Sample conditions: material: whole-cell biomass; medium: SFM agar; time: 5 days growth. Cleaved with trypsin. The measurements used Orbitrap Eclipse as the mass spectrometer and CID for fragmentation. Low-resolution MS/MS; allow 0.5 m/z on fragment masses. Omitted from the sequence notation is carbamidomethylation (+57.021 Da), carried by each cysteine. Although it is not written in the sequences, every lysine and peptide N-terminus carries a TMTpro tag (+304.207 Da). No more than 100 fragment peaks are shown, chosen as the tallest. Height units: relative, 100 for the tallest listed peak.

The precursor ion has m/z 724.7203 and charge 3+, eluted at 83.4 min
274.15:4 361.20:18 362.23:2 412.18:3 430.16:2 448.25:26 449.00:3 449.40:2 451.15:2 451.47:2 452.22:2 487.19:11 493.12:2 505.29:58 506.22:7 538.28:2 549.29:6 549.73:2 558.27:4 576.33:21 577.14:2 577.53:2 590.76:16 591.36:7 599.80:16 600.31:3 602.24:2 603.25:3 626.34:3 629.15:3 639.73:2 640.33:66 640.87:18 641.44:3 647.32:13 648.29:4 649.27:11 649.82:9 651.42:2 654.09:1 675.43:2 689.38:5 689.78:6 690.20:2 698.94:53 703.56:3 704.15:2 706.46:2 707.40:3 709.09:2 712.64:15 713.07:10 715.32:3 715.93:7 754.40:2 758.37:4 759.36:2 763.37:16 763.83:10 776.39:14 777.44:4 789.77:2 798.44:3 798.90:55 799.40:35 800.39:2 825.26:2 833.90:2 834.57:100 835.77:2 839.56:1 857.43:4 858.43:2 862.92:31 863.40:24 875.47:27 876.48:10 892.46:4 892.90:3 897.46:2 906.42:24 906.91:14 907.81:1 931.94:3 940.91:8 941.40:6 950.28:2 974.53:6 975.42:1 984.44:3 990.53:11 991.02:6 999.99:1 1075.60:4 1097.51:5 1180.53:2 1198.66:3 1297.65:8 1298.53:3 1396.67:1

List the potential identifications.
FSSVSGDLTVVEAAGSSVR
Probability correct: 99%

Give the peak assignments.
274.15,y2
361.20,y3
362.23,y3 isotope
448.25,y4
452.22,b1
487.19,y5-H2O
505.29,y5
506.22,y5 isotope
558.27,y6-H2O
576.33,y6
577.14,y6 isotope
590.76,b9-H2O++
599.80,b9++
626.34,b3
640.33,b10-H2O++
647.32,y7
648.29,y7 isotope
649.27,b10++
698.94,b11++
707.40,b4-H2O
758.37,y8-H2O
759.36,y8-H2O isotope
763.37,b12++
776.39,y8
777.44,y8 isotope
798.90,b13++
834.57,b14++
857.43,y9-H2O
862.92,b15++
875.47,y9
876.48,y9 isotope
906.42,b16++
974.53,y10
975.42,y10 isotope
984.44,b7
990.53,b18-H2O++
1075.60,y11
1097.51,b8
1198.66,b9
1297.65,b10
1298.53,b10 isotope

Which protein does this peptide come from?
DUF4097 domain-containing protein (KY5_5408c, A0A291QFY3), residues 154 to 172.

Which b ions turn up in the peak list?
b1, b3, b7, b8, b9, b10, b11, b12, b13, b14, b15 and b16.

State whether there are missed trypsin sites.
No missed cleavages.

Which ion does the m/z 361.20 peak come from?
m/z 361.20 = y3; the last 3 residues (SVR), charge 1+.